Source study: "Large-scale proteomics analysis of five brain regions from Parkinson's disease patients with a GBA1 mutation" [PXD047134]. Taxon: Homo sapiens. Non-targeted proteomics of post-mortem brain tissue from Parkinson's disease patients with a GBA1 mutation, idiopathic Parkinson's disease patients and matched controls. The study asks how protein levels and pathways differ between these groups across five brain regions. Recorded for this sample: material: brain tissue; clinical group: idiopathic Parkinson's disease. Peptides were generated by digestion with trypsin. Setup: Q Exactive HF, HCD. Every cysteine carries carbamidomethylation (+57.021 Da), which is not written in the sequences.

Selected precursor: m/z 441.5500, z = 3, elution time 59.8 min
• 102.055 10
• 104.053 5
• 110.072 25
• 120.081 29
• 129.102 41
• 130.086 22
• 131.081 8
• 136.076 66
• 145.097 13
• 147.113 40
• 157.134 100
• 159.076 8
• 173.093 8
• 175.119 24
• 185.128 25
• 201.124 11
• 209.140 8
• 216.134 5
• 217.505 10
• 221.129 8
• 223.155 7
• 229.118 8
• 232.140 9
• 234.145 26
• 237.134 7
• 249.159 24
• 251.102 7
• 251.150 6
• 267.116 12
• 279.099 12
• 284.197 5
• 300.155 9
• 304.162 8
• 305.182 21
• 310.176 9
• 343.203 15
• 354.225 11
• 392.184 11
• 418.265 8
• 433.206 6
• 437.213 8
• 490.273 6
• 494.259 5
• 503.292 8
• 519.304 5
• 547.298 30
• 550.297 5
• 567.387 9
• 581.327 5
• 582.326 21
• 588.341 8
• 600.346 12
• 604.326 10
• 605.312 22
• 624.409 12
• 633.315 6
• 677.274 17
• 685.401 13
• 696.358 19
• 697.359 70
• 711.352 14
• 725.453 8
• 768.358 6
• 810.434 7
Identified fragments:
m/z 547.298: b5
m/z 120.081: b2-17^2+
m/z 175.119: y1
m/z 677.274: y5
m/z 102.055: imm(E)
m/z 437.213: b8-17^2+
m/z 304.162: y2
m/z 490.273: b4
m/z 433.206: y3
m/z 519.304: a5
Rank 1: RVSFGVDEEER
Estimated confidence: 0.90
Mods: none | Chemical formula: C55H87N17O21 | Monoisotopic mass: 1321.6262 Da | Mass error: +1.5 ppm | Explained intensity: 14% | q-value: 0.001